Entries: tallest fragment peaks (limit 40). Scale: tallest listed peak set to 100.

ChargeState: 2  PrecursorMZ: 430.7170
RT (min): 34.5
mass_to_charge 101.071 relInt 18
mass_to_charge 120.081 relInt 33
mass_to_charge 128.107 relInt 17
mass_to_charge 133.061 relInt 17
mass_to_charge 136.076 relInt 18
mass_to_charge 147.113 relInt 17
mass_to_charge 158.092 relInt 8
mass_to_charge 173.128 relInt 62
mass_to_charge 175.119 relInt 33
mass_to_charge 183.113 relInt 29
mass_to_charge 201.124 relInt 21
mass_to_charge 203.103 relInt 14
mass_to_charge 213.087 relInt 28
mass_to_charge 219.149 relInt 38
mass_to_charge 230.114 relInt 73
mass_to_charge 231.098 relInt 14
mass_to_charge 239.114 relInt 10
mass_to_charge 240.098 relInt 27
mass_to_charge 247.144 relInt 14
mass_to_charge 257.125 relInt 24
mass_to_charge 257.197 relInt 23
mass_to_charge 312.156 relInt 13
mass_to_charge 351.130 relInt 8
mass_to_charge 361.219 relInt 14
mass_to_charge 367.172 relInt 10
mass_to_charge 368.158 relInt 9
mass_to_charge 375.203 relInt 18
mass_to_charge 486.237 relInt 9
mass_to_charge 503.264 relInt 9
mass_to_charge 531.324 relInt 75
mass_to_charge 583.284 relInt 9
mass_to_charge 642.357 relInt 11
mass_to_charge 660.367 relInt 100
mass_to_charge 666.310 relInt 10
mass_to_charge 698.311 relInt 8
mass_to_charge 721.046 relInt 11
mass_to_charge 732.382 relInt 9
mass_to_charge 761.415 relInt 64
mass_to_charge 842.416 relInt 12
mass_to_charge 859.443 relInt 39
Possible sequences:
1. FVQQQPN (almost certain, 98%)
PTMs: none
Chemical formula: C38H57N11O12
Calculated mass: 859.4188 Da
Mass error: +0.7 ppm
Matched intensity: 25%
Bonds covered: 5 of 6
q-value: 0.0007
Observed mass: 859.419 Da
Order not fixed by the main ion series: F1-V2
Labelled peaks: 133.061 -> y1 | 230.114 -> y2 | 247.144 -> b2 | 375.203 -> b3 | 503.264 -> b4 | 213.087 -> y2-NH3 | 219.149 -> a2 | 101.071 -> immonium Q | 120.081 -> immonium F

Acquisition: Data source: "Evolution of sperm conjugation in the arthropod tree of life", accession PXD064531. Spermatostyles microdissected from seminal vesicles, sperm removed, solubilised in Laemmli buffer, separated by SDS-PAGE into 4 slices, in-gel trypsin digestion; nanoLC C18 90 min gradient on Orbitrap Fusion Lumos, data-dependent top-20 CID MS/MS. The sample: organism: Cuerna striata; material: spermatostyles (pooled from several males); extract: SDS-PAGE gel slice, in-gel tryptic digest; fraction: gel slice 2. Enzyme: trypsin. The spectra were recorded on Orbitrap Fusion Lumos.